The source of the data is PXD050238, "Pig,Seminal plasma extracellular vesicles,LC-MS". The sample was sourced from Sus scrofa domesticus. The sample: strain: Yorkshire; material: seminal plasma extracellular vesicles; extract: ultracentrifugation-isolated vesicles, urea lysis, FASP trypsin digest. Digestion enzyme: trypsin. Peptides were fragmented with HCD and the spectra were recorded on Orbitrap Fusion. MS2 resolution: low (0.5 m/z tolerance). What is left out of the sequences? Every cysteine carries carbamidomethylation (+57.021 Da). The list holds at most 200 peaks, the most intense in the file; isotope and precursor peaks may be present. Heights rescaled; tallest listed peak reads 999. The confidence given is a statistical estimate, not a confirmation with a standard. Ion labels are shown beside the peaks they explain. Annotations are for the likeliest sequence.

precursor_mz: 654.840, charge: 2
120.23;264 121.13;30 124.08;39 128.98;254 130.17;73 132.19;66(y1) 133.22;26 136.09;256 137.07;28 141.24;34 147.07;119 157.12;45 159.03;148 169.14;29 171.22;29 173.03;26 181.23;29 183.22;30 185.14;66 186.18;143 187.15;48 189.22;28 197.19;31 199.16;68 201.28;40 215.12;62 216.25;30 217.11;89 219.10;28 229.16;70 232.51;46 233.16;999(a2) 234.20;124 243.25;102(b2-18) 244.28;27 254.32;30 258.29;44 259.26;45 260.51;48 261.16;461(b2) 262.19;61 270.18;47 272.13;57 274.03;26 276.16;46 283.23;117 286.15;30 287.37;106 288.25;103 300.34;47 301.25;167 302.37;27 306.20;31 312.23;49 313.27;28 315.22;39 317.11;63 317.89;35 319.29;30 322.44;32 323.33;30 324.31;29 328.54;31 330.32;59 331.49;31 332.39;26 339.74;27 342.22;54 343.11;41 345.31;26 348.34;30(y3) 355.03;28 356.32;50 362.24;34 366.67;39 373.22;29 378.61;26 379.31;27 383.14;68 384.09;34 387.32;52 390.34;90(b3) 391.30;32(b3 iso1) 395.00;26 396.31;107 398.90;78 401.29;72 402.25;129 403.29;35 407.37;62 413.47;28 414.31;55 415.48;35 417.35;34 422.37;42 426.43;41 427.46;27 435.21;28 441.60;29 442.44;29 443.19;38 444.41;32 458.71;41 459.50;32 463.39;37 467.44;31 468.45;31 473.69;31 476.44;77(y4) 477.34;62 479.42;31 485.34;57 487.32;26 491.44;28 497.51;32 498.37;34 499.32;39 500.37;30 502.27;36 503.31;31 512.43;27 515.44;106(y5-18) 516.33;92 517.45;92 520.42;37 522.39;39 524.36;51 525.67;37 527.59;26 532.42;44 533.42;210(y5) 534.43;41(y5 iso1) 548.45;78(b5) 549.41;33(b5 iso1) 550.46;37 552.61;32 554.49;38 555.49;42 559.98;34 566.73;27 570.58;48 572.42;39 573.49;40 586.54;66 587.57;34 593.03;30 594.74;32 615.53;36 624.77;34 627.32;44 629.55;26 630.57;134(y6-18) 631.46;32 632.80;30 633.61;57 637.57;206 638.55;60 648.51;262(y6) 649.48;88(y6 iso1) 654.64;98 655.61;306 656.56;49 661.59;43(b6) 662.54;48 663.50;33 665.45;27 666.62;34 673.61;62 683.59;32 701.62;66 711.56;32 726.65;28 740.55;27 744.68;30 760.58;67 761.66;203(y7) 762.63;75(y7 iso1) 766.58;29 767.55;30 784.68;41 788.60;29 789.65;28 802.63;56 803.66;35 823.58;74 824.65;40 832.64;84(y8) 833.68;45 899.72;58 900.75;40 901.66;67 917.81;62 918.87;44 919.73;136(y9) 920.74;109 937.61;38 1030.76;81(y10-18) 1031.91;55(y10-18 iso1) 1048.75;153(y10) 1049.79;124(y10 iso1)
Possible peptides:
  FLESALN[Deamidated]GKTDL | 0.98
Modified residues: deamidation on N7; Formula: C58H93N13O21; Calculated mass: 1307.6609 Da; Bond coverage: 9 of 11; Neutral mass: 1307.665 Da